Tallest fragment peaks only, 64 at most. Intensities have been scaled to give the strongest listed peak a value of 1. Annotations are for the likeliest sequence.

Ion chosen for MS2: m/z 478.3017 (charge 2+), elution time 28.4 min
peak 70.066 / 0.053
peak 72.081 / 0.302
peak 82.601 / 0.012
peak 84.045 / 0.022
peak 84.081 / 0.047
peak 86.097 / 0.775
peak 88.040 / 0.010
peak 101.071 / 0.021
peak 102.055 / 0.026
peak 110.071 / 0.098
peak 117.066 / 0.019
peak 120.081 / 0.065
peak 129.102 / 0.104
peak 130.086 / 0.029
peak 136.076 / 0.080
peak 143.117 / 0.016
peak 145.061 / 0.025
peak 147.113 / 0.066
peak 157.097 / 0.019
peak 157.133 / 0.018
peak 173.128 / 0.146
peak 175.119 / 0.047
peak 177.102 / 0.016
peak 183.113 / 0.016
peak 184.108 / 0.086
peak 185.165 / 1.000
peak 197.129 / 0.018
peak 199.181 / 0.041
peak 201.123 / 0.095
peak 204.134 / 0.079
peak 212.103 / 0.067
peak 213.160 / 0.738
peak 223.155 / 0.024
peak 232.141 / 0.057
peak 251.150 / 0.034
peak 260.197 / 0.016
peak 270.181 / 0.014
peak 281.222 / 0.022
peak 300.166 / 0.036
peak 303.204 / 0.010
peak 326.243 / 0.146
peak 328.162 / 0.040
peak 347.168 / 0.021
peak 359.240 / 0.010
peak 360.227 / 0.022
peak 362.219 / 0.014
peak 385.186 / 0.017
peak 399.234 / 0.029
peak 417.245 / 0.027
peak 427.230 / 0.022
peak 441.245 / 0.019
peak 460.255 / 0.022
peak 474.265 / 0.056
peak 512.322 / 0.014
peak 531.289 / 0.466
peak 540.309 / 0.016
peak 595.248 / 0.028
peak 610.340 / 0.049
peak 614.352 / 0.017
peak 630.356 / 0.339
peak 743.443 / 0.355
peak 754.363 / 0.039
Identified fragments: 147.113 [y1 +K]; 204.134 [y2 +G]; 303.204 [y3 +V]; 360.227 [y4 +G]; 417.245 [y5 +G]; 474.265 [y6 +G]; 531.289 [y7 +G]; 630.356 [y8 +V]; 743.443 [y9 +I]; 213.160 [b2 +LV]; 326.243 [b3 +I]; 129.102 [y1-H2O]; 130.086 [y1-NH3]; 185.165 [a2]; 157.097 [int(VG)]; 270.181 [int(IVG)]; 72.081 [immonium V]; 84.081 [immonium K-NH3]; 86.097 [immonium L/I]
Interpretation: LVIVGGGGVGK
Certainty: near certain
Precursor error: +2.8 ppm; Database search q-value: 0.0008; Neutral mass: 954.589 Da; Order not fixed by the main ion series: L1-V2

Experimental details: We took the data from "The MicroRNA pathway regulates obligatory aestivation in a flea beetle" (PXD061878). Source species: Psylliodes chrysocephalus. Sample conditions: material: whole body, adult females (pool of 4). Cleavage enzyme: trypsin. The peptide ions were fragmented by HCD; the mass spectrometer was Q Exactive.